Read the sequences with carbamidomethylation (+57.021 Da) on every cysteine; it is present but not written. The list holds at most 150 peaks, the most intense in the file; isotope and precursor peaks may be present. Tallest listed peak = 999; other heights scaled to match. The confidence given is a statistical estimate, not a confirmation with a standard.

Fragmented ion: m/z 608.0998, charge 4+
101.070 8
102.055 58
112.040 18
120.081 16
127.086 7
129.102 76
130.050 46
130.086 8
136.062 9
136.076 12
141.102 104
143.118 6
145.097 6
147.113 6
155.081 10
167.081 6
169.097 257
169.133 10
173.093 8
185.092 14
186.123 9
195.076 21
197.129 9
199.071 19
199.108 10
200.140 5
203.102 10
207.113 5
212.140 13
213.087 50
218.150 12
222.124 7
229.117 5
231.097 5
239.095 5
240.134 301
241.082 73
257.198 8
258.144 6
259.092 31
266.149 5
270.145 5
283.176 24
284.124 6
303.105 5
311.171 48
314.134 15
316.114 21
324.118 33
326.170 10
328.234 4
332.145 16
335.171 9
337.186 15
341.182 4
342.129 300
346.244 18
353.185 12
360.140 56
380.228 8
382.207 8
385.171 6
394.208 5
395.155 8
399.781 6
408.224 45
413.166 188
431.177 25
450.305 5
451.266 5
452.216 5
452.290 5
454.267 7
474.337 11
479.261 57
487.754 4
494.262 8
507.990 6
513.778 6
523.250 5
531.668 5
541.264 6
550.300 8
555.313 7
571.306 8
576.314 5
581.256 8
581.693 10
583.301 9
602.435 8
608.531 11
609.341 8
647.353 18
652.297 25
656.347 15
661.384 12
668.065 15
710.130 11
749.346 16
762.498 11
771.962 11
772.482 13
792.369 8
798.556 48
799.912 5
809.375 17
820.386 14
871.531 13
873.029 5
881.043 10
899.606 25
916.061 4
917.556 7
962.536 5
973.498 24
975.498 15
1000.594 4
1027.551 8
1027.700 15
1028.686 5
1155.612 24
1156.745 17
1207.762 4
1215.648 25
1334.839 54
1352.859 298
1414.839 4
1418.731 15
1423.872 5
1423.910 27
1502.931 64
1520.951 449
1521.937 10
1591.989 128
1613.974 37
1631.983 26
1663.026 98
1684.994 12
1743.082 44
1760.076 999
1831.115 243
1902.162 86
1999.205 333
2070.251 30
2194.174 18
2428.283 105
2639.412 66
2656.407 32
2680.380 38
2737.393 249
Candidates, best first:
* (ac)-SETAPAAPAAPAPVEKTPVKKKAK: high, 99%
Precursor error: +0.5 ppm | Explained intensity: 77% | Cleavages seen: 21 of 23 | Source protein: Histone H1.3 (H1-3, P43277) | Residues the ladder does not order: P13-V14, P18-V19
Matched peaks: 147.113 -> y1, 218.150 -> y2, 346.244 -> y3, 474.337 -> y4, 602.435 -> y5, 798.556 -> y7, 399.781 -> y7²⁺, 899.606 -> y8, 450.305 -> y8²⁺, 1027.700 -> y9, 1156.745 -> y10, 1352.859 -> y12, 1423.910 -> y13, 1520.951 -> y14, 1591.989 -> y15, 1663.026 -> y16, 1760.076 -> y17, 1831.115 -> y18, 916.061 -> y18²⁺, 1902.162 -> y19, 1999.205 -> y20, 2070.251 -> y21, 130.050 -> b1, 259.092 -> b2, 360.140 -> b3, 431.177 -> b4, 129.102 -> y1-H2O, 130.086 -> y1-NH3, 200.140 -> y2-H2O, 328.234 -> y3-H2O, 1334.839 -> y12-H2O, 1502.931 -> y14-H2O, 871.531 -> y17-H2O²⁺, 241.082 -> b2-H2O, 342.129 -> b3-H2O, 413.166 -> b4-H2O, 581.256 -> b6-H2O, 652.297 -> b7-H2O, 749.346 -> b8-H2O, 820.386 -> b9-H2O, 102.055 -> a1, 231.097 -> a2, 332.145 -> a3, 141.102 -> internal AP-CO, 145.097 -> internal TA-CO, 155.081 -> internal TA-H2O, 169.097 -> internal AP, 169.133 -> internal PV-CO, 173.093 -> internal TA, 197.129 -> internal PV, 199.108 -> internal TP, 229.117 -> internal VE, 240.134 -> internal APA, 257.198 -> internal KK, 258.144 -> internal EK, 266.149 -> internal PAP, 270.145 -> internal TAP, 311.171 -> internal APAA, 326.170 -> internal PVE, 337.186 -> internal PAAP, 341.182 -> internal TAPA, 408.224 -> internal PAAPA, 454.267 -> internal PVEK, 479.261 -> internal PAAPAA, 494.262 -> internal PAPVE, 555.313 -> internal PVEKT

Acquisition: Sample: Mus musculus. The study asks whether raised plasma GLP-1 and PYY after bariatric surgery come from changes in gut hormone production. Peptides were profiled in stomach, intestinal regions and pancreas of mice after vertical sleeve gastrectomy or sham surgery. Recorded for this sample: extract: 80% acetonitrile supernatant, HLB solid phase extraction, reduced and alkylated peptides. The spectra come from peptides that were not subjected to protease digestion. Instrument | Q Exactive.